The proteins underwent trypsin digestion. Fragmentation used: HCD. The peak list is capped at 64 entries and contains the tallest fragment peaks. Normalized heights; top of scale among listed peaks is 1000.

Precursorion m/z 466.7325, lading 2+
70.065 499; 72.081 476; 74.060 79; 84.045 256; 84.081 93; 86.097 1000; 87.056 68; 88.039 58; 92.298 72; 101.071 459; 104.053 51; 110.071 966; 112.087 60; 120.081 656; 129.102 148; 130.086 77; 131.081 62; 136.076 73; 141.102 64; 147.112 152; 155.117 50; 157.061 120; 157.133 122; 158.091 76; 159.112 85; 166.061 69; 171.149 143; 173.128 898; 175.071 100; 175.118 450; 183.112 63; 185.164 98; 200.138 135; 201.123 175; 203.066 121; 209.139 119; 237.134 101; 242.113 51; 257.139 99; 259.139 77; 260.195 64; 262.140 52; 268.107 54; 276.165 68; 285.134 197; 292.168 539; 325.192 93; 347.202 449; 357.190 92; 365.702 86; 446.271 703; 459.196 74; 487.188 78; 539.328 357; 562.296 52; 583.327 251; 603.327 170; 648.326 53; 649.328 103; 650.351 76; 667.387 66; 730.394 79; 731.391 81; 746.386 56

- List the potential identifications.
  SDFHVATR (prob. 99%)

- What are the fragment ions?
  - 72.08: imm. V
- 74.06: imm. T
- 88.04: imm. D
- 110.07: imm. H
- 112.09: imm. R-NH3
- 120.08: imm. F
- 158.09: y1-NH3
- 175.07: a2
- 175.12: y1
- 203.07: b2
- 209.14: HV-CO internal
- 237.13: HV internal
- 257.14: FH-CO internal
- 259.14: y2-NH3
- 276.17: y2
- 285.13: FH internal
- 292.17: y5^2
- 347.20: y3
- 357.19: y6-NH3^2
- 365.70: y6^2
- 446.27: y4
- 459.20: a4
- 487.19: b4
- 583.33: y5
- 730.39: y6

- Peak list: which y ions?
  y1, y2, y3, y4, y5 and y6.

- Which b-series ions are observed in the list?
  b2 and b4.

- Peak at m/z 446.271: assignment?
  The signal at m/z 446.271 is annotated y4: the last 4 residues (VATR), charge 1+.